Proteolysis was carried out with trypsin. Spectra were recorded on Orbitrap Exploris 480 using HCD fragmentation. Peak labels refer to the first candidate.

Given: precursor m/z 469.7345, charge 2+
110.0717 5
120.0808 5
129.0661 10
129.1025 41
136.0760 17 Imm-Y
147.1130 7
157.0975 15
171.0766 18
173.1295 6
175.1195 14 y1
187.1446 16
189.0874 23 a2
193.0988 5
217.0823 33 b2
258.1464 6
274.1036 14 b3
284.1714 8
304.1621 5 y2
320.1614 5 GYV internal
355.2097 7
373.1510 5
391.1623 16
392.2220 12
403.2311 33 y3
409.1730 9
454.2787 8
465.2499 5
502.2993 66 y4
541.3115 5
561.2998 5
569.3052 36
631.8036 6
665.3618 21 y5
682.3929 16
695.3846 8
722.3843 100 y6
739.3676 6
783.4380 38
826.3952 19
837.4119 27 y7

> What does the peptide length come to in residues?
8 residues.

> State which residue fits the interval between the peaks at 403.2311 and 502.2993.
The gap comes to 99.0682. The residue that fits is valine (V), residue mass 99.0684.

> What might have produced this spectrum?
TDGYVVER, 0.99
Looks chimeric with: GVTIDVAHK (2+), giving y1 at 147.1130; b2 at 157.0975; b3 at 258.1464; y2 at 284.1714; y3 at 355.2097; y4 at 454.2787; y5 at 569.3052; y6 at 682.3929; y7 at 783.4380